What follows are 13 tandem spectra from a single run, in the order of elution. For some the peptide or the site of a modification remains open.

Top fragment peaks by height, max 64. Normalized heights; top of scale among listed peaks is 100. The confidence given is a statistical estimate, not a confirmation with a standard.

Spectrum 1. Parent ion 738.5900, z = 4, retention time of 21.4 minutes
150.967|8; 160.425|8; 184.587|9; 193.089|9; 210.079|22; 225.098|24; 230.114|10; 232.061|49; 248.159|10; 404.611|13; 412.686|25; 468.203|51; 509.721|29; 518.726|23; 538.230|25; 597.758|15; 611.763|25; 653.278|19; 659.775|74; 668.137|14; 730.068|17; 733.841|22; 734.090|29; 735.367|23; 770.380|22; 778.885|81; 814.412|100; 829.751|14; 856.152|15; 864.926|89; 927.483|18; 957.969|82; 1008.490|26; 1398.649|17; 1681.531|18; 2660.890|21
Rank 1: SHSHTQEQTGETASEEQRPGGPSANVTK picked at isotope +1 (confidence 80%); or something unlisted (confidence 20%)
Peak labels: 814.412 y16(2+); 864.926 y17(2+); 957.969 y19(2+); 778.885 y15(2+); 468.203 b8(2+); 509.721 b9-18(2+); 734.090 precursor-17(4+); 1008.490 y20(2+); 611.763 b11(2+); 538.230 b10-18(2+); 225.098 b2; 518.726 b9(2+); 735.367 y14(2+); 733.841 precursor-18(4+); 770.380 y15-17(2+); 653.278 b12-18(2+); 927.483 y10; 230.114 TQ internal; 248.159 y2

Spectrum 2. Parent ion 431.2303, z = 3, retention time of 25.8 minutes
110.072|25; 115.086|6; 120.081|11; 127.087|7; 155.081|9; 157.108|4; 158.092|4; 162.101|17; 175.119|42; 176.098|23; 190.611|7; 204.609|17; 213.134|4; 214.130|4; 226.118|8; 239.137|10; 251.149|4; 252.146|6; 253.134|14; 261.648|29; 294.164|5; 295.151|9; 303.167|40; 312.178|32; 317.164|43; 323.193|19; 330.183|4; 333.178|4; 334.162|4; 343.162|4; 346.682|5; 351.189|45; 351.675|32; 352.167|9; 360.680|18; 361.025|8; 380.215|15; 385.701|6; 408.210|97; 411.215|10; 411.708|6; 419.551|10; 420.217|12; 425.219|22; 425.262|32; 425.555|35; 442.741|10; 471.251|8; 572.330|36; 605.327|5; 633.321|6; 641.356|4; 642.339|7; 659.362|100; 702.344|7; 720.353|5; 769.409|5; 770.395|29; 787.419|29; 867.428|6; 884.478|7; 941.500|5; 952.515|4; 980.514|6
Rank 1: RGHGPQSFIHR (confidence 99%)
Peak labels: 659.362 y5; 408.210 b4; 351.189 b3; 317.164 b6(2+); 175.119 y1; 572.330 y4; 425.555 precursor-17(3+); 351.675 b7-18(2+); 425.262 y3; 312.178 y2; 770.395 y6-17; 787.419 y6; 110.072 immonium H; 176.098 b3(2+); 323.193 a3; 360.680 b7(2+); 204.609 b4(2+); 380.215 a4; 253.134 b5(2+); 120.081 immonium F; 442.741 y7(2+); 155.081 GP internal; 352.167 b7-17(2+); 295.151 y2-17; 471.251 y8(2+); 226.118 PQ internal; 127.087 GP-28 internal; 702.344 b7-18; 642.339 y5-17; 884.478 y7; 385.701 y6-17(2+); 867.428 b8; 633.321 b6; 980.514 b9; 941.500 y8; 769.409 y6-18; 605.327 a6; 720.353 b7; 157.108 y1-18; 333.178 b3-18; 213.134 y3(2+); 214.130 b2; 952.515 a9; 641.356 y5-18; 158.092 y1-17; 330.183 y5(2+); 334.162 b3-17; 251.149 IH internal

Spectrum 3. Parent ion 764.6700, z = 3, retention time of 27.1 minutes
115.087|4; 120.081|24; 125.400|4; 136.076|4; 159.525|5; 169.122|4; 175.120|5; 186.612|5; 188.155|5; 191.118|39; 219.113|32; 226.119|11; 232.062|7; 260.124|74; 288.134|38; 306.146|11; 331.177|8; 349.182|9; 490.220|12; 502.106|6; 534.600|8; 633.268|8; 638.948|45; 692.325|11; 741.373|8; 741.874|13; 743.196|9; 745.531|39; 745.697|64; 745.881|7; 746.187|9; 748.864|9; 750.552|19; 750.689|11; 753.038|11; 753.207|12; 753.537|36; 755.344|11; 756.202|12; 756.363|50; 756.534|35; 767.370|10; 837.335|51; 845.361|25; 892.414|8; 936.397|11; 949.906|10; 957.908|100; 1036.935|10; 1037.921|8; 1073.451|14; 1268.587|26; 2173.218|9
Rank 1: AFSAPQNSESQAHVSGGGDDSSR picked at isotope +1 (confidence 90%)
Peak labels: 957.908 y19(2+); 837.335 y9; 191.118 a2; 288.134 b3-18; 219.113 b2; 845.361 y17(2+); 120.081 immonium F; 1073.451 y11; 936.397 y10; 306.146 b3; 1036.935 y21(2+); 349.182 y3; 331.177 y3-18; 175.120 y1

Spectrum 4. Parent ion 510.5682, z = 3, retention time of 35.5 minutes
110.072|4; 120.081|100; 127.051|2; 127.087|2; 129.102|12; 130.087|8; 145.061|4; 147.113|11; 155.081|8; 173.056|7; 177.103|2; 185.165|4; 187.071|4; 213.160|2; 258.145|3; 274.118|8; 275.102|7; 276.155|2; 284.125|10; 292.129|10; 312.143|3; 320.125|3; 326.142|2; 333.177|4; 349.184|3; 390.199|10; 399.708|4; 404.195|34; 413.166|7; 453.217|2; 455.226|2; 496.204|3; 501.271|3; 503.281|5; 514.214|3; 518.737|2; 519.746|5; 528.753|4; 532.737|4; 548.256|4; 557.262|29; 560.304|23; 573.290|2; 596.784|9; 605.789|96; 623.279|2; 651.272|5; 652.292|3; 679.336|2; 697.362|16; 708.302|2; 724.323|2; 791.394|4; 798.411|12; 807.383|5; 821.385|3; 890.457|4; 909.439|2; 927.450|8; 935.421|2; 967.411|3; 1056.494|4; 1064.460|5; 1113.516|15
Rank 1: N[Deamidated]GFPGEETHGLGGEK (confidence 99%)
Peak labels: 120.081 immonium F; 605.789 y12(2+); 404.195 y12(3+); 557.262 y11(2+); 560.304 y6; 697.362 y7; 1113.516 y11; 129.102 y1-18; 798.411 y8; 147.113 y1; 390.199 y4; 292.129 a3; 284.125 PGE internal; 596.784 y12-18(2+); 155.081 PG internal; 130.087 y1-17; 927.450 y9; 413.166 PGEE internal; 173.056 b2; 503.281 y5; 651.272 PGEETH internal; 519.746 y10-18(2+); 528.753 y10(2+); 548.256 y11-18(2+); 1056.494 y10; 145.061 a2; 110.072 immonium H; 399.708 y8(2+); 333.177 y3; 187.071 GE internal; 258.145 y2-18; 514.214 b10(2+); 320.125 b3; 349.184 y7(2+); 909.439 y9-18; 453.217 y13(3+); 127.087 PG-28 internal; 455.226 y9-18(2+); 276.155 y2

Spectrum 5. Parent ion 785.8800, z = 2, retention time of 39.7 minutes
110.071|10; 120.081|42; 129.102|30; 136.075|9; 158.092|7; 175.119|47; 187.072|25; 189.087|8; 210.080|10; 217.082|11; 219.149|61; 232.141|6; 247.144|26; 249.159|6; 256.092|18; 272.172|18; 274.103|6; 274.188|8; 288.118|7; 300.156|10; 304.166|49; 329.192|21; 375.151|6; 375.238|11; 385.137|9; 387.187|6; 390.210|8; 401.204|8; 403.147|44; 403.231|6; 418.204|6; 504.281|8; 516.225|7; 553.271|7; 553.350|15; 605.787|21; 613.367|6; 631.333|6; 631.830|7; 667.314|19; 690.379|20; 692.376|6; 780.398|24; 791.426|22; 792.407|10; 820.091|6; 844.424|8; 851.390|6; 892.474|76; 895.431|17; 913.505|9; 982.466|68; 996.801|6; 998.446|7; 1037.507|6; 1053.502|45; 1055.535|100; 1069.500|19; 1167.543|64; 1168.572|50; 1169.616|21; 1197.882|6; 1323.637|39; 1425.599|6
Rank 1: FVGVNASDINYSAGR picked at isotope +1 (confidence 85%); or something unlisted (confidence 15%)
Peak labels: 982.466 y9; 1167.543 y11; 219.149 a2; 304.166 b3; 175.119 y1; 1053.502 y10; 120.081 immonium F; 1323.637 y13; 247.144 b2; 780.398 y7; 667.314 y6; 895.431 y8; 375.238 a4; 136.075 immonium Y; 390.210 y4; 158.092 y1-17; 553.271 y5; 232.141 y2; 403.231 b4; 387.187 ASDI internal
Probable second peptide in the scan: DTGEIYTTSVTLDR, charge 2, m/z 785.88; its peaks: 217.082 b2; 274.103 b3; 403.147 b4; 504.281 y4; 690.379 y6; 791.426 y7; 892.474 y8; 1055.535 y9

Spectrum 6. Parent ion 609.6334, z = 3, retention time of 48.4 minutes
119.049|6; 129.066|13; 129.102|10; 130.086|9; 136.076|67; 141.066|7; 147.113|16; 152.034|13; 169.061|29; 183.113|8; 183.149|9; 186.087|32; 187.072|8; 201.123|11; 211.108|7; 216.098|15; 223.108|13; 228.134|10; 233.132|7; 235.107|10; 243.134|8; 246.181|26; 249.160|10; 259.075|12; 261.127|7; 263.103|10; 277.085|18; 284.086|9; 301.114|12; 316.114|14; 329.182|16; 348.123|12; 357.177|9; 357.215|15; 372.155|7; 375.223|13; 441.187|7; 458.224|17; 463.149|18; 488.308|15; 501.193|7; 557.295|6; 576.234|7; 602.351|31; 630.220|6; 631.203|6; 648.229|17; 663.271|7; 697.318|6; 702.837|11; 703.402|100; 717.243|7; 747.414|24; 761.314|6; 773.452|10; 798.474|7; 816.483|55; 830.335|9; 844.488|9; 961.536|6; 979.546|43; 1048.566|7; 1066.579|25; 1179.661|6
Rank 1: GQDAEM[Oxidation]LSYLTNLEVK (confidence 99%)
Peak labels: 703.402 y6; 136.076 immonium Y; 816.483 y7; 979.546 y8; 186.087 b2; 602.351 y5; 169.061 b2-17; 246.181 y2; 1066.579 y9; 463.149 DAEM[Oxidation] internal; 277.085 EM[Oxidation] internal; 458.224 TNLE internal; 648.229 b6; 329.182 LTN internal; 147.113 y1; 216.098 TN internal; 488.308 y4; 357.215 y3-18; 316.114 DAE internal; 375.223 y3; 301.114 b3; 259.075 EM[Oxidation]-18 internal; 348.123 AEM[Oxidation] internal; 201.123 LS internal; 228.134 NL internal; 129.102 y1-18; 357.177 NLE internal; 284.086 b3-17; 830.335 b8-18; 130.086 y1-17; 243.134 LE internal; 183.113 LS-18 internal; 187.072 DA internal; 261.127 M[Oxidation]L internal; 798.474 y7-18; 1048.566 y9-18; 372.155 b4; 233.132 M[Oxidation]L-28 internal; 501.193 b5; 630.220 b6-18; 1179.661 y10; 761.314 b7; 631.203 b6-17; 961.536 y8-18; 697.318 b7-64

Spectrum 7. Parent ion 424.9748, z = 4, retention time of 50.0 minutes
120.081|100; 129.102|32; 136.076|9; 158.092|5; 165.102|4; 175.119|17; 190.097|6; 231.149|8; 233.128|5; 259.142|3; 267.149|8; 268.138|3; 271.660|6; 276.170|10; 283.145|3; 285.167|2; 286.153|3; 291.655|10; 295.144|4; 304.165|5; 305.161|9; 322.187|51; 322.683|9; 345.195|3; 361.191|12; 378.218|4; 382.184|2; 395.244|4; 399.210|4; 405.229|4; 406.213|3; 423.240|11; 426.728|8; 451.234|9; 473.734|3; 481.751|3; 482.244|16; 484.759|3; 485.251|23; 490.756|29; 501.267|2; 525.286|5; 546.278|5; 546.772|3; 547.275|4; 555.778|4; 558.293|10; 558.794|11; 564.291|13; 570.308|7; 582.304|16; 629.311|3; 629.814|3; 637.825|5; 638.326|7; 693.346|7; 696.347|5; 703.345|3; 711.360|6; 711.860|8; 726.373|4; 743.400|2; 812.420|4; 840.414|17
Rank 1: FKFFFQRNPYFR (confidence 98%)
Peak labels: 120.081 immonium F; 322.187 y2; 490.756 y7(2+); 485.251 y3; 175.119 y1; 582.304 y4; 482.244 y7-17(2+); 564.291 y8(2+); 558.794 b8(2+) M+1; 423.240 b3; 558.293 b8(2+); 276.170 b2; 291.655 y4(2+); 305.161 y2-17; 136.076 immonium Y; 426.728 y6(2+); 267.149 FF-28 internal; 711.860 y10(2+) M+1; 570.308 b4; 638.326 y9(2+) M+1; 711.360 y10(2+); 637.825 y9(2+); 546.278 FQRN internal; 696.347 y5; 158.092 y1-17; 395.244 a3; 399.210 QRN internal; 295.144 FF internal; 405.229 b3-18; 555.778 y8-17(2+); 406.213 b3-17; 259.142 b2-17; 629.814 y9-17(2+) M+1; 629.311 y9-17(2+); 283.145 y4-17(2+); 501.267 b7(2+); 285.167 QR internal

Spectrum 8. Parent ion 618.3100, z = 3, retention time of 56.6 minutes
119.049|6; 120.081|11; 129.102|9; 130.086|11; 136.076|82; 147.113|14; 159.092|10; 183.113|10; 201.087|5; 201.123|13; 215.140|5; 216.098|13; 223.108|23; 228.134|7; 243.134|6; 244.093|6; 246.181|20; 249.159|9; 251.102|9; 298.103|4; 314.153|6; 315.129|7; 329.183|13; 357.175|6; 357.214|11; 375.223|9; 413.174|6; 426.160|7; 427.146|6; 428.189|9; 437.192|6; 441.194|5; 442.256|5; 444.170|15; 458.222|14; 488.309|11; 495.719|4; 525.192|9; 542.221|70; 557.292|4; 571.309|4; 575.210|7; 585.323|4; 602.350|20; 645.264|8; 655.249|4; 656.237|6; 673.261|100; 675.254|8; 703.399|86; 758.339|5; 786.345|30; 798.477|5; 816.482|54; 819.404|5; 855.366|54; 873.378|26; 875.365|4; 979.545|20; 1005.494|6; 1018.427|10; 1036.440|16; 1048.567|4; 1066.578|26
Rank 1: [Acetyl]-GQDAEMLSYLTNLEVK (confidence 90%)
Peak labels: 703.399 y6; 136.076 immonium Y; 816.482 y7; 1066.578 y9; 246.181 y2; 979.545 y8; 602.350 y5; 444.170 QDAE internal; 147.113 y1; 458.222 TNLE internal; 329.183 LTN internal; 488.309 y4; 357.214 y3-18; 130.086 y1-17; 129.102 y1-18; 375.223 y3; 525.192 b5-18; 315.129 a3; 357.175 NLE internal; 656.237 b6-18; 798.477 y7-18; 1048.567 y9-18; 585.323 y5-17

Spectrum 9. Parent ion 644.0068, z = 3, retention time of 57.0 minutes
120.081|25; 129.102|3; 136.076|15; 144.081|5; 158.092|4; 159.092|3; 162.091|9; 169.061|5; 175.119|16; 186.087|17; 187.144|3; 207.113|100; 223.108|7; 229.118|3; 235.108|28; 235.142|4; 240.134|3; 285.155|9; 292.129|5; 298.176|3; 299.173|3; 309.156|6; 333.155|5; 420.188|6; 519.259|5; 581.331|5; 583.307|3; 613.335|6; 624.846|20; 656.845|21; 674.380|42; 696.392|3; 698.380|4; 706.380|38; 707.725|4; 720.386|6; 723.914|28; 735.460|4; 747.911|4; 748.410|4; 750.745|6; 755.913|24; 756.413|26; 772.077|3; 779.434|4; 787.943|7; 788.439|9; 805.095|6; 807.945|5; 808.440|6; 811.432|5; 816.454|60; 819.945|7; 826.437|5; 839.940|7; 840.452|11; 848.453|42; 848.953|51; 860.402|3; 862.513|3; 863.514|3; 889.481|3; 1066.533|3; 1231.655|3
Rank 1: SFGQVVSFSTLIM[Oxidation]WRR (confidence 90%)
Peak labels: 207.113 a2; 816.454 y14-64(2+); 848.953 y14(2+) M+1; 674.380 y11-64(2+); 848.453 y14(2+); 706.380 y11(2+); 235.108 b2; 723.914 y12-64(2+); 756.413 y12(2+) M+1; 120.081 immonium F; 755.913 y12(2+); 656.845 y10(2+); 624.846 y10-64(2+); 186.087 GQ internal; 175.119 y1; 285.155 GQV internal; 788.439 y13-64(2+) M+1; 839.940 y14-17(2+); 819.945 y13(2+); 787.943 y13-64(2+); 613.335 y9(2+); 420.188 b4; 292.129 b3; 581.331 y9-64(2+); 519.259 b5; 811.432 y13-17(2+); 333.155 FGQ internal; 158.092 y1-17; 159.092 immonium W

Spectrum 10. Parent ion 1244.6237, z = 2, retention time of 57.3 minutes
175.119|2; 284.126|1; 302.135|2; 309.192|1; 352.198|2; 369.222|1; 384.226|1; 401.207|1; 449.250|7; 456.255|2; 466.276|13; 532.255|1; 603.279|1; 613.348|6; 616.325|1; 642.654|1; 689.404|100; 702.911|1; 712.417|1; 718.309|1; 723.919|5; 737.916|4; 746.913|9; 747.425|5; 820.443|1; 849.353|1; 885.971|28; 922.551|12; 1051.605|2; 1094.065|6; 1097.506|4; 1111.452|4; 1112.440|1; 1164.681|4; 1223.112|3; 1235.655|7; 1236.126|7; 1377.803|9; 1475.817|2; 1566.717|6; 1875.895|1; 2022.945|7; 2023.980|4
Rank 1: ATEVMADMFDGRLEPIVFPPPR (confidence 99%)
Peak labels: 689.404 y12(2+); 885.971 y15(2+); 466.276 y4; 922.551 y8; 1377.803 y12; 746.913 y13(2+); 449.250 y4-17; 1236.126 precursor-17(2+); 2022.945 b18; 1566.717 b14; 1094.065 y19(2+); 613.348 y5; 737.916 y13-18(2+); 1164.681 y10; 1111.452 b10; 302.135 b3; 352.198 y3-17; 1051.605 y9; 456.255 GRLE internal; 175.119 y1; 1475.817 y13-17; 849.353 b8; 1875.895 b17; 369.222 y3; 401.207 b4; 718.309 b7; 712.417 y6; 284.126 b3-18; 820.443 y14(2+); 603.279 b6

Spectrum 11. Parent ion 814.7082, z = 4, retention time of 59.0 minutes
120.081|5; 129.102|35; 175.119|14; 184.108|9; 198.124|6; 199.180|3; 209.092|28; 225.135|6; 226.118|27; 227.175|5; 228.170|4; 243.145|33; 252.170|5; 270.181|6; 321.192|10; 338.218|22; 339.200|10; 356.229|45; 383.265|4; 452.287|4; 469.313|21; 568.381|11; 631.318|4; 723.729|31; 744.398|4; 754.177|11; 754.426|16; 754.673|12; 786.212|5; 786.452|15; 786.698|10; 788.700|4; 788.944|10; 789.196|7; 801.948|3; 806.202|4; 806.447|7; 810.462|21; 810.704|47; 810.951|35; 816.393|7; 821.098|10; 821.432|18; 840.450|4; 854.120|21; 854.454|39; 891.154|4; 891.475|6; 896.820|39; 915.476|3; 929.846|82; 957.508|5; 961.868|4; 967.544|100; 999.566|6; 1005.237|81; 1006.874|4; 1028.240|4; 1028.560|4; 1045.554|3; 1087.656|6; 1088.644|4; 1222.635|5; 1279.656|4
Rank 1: NKLIVKVYEVRSFGQVVSFSTLIMWRR (confidence 90%)
Peak labels: 967.544 y24(3+); 929.846 y23(3+); 1005.237 y25(3+); 356.229 b3; 854.454 y21(3+) M+1; 896.820 y22(3+); 243.145 b2; 723.729 y18(3+); 226.118 b2-17; 338.218 b3-18; 469.313 b4; 854.120 y21(3+); 821.432 y20(3+) M+1; 754.426 y25(4+) M+1; 175.119 y1; 754.673 y25(4+) M+2; 568.381 b5; 754.177 y25(4+); 821.098 y20(3+); 339.200 b3-17; 225.135 b2-18; 1087.656 b9; 120.081 immonium F; 957.508 y16(2+); 1222.635 y20-17(2+); 227.175 LI internal; 744.398 y5-17; 1279.656 y10-17; 452.287 b4-17; 840.450 y14(2+); 631.318 y4-17; 228.170 VK internal; 199.180 LI-28 internal; 1045.554 y8-17

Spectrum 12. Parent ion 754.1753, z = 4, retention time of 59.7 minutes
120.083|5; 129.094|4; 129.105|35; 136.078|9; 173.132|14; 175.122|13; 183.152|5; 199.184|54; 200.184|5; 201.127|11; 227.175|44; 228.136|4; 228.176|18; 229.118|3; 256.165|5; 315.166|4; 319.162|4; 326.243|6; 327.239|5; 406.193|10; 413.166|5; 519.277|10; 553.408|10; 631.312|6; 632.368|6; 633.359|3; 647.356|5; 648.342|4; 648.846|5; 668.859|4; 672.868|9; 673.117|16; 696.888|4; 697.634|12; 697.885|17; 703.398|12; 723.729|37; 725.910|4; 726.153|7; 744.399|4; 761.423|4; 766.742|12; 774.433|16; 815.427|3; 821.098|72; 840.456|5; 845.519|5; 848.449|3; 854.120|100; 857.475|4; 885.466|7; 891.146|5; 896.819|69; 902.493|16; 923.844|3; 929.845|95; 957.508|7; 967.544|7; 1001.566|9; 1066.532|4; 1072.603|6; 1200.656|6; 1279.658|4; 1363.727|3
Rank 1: LIVKVYEVRSFGQVVSFSTLIMWRR (confidence 99%)
Peak labels: 854.120 y21(3+); 929.845 y23(3+); 821.098 y20(3+); 896.819 y22(3+); 199.184 a2; 227.175 b2; 723.729 y18(3+); 697.885 y23(4+) M+1; 673.117 y22(4+) M+1; 175.122 y1; 766.742 y19(3+); 697.634 y23(4+); 553.408 b5; 672.868 y22(4+); 136.078 immonium Y; 957.508 y16(2+); 967.544 y24(3+); 631.312 y4-17; 326.243 b3; 120.083 immonium F; 840.456 y14(2+); 327.239 VKV internal; 648.846 y10(2+); 845.519 b7; 1279.658 y10-17; 744.399 y5-17; 228.136 QV internal; 725.910 y24(4+); 648.342 y4; 857.475 y6-17; 761.423 y5; 229.118 EV internal

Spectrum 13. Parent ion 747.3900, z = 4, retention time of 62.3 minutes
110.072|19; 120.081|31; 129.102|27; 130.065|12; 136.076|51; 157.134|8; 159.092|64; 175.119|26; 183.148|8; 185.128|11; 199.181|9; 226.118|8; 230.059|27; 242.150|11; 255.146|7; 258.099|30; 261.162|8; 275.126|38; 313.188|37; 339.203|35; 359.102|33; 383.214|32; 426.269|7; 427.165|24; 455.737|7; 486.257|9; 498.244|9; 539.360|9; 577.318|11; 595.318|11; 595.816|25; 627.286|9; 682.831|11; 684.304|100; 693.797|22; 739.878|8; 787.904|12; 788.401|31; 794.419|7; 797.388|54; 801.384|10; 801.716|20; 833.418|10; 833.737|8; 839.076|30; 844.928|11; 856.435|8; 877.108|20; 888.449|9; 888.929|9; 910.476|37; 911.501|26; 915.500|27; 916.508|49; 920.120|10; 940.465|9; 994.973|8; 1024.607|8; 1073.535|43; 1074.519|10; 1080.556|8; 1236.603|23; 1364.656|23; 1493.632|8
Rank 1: IAQIIKEDLWSN[Deamidated]PLQYYLLGEDAHR (confidence 70%); or IAQIIKEDLWSNPLQYYLLGEDAHR picked at isotope +1 (confidence 25%)
The extra dalton could be deamidation or an isotope peak.
Peak labels (first sequence): 684.304 y6; 159.092 immonium W; 797.388 y7; 136.076 immonium Y; 1073.535 y9; 910.476 y8; 313.188 b3; 339.203 PLQ internal; 383.214 y3; 175.119 y1; 1364.656 y11; 1236.603 y10; 110.072 immonium H; 787.904 y13(2+); 185.128 b2; 242.150 QI internal; 682.831 y11(2+); 627.286 y5; 486.257 IKED internal; 498.244 y4; 888.929 y15(2+); 539.360 b5; 1024.607 b9; 157.134 a2; 455.737 y8(2+); 426.269 b4

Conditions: Organism(s): Homo sapiens. Protein digestion was performed with trypsin. Peptide fragmentation: HCD.